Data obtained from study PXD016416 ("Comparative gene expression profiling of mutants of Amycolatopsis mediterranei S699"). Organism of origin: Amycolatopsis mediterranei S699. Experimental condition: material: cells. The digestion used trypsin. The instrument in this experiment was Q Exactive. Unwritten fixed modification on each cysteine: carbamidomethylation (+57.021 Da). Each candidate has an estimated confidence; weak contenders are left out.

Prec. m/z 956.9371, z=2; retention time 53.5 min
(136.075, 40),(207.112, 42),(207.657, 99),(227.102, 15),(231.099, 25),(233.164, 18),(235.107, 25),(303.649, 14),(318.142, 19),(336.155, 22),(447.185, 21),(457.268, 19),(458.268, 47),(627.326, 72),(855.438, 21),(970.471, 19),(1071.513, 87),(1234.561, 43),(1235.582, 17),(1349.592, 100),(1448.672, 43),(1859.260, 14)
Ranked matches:
1. AYTEVDYTDLDGFFTR, confident
Monoisotopic mass: 1911.8527 Da; Intensity explained: 70%; Bond coverage: 9 of 15; Protein: Mce-associated membrane protein (RAM_03120, A0A9R0U619); Location: 77-92; Protein's organism: Amycolatopsis mediterranei; Measured neutral mass: 1911.860 Da; Order not fixed by the main ion series: A1-Y2, L10-D11, G12-R16
Annotation:
(136.075, 40) "imm(Y)",(207.112, 42) "a_2",(207.657, 99) "?",(227.102, 15) "?",(231.099, 25) "internal TE",(233.164, 18) "?",(235.107, 25) "b_2",(303.649, 14) "?",(318.142, 19) "b_3-18",(336.155, 22) "b_3",(447.185, 21) "b_4-18",(457.268, 19) "?",(458.268, 47) "?",(627.326, 72) "y_5",(855.438, 21) "y_7",(970.471, 19) "y_8",(1071.513, 87) "y_9",(1234.561, 43) "y_10",(1235.582, 17) "?",(1349.592, 100) "y_11",(1448.672, 43) "y_12",(1859.260, 14) "?"